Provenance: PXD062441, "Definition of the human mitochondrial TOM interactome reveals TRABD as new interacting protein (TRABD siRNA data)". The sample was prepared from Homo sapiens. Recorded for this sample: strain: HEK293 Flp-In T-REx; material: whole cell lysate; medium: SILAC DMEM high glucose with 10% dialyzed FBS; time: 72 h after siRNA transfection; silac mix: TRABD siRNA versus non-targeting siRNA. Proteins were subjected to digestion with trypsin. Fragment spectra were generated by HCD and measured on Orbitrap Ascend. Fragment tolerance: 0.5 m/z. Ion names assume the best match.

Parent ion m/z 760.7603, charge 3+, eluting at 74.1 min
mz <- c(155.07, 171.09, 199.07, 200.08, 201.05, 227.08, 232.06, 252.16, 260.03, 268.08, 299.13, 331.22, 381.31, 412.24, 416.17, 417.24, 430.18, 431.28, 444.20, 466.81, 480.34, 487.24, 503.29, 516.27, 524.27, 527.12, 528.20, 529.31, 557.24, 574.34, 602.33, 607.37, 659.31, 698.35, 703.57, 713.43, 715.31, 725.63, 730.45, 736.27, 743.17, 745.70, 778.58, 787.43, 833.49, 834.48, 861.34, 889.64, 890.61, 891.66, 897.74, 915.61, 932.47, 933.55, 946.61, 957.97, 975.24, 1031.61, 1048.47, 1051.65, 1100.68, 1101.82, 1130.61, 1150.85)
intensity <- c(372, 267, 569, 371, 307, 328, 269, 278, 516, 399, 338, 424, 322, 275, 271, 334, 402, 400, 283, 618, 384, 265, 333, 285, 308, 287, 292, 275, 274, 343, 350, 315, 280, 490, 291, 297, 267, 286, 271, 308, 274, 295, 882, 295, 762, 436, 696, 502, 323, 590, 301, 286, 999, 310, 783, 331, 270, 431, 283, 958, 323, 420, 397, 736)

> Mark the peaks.
155.07,y1
232.06,a2
260.03,b2
331.22,b3
381.31,y3
412.24,b4-H2O
430.18,b4
480.34,y4
487.24,b5
516.27,b11++
698.35,b8
703.57,y6-H2O
743.17,b15-H2O++
778.58,y7
861.34,b9
891.66,y8
897.74,y17++
932.47,b10
933.55,b10 iso1
1031.61,b11
1051.65,y9
1130.61,b12
1150.85,y10

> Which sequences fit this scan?
#1 C[Carbamidomethyl]VAVGPGGYAVVVC[Carbamidomethyl]IGQIVLLK[Label:13C(6)15N(2)]: 99%

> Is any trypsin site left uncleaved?
No missed cleavages.

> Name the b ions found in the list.
b2, b3, b4, b5, b8, b9, b10, b11 and b12.

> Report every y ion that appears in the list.
y1, y3, y4, y7, y8, y9, y10 and y17.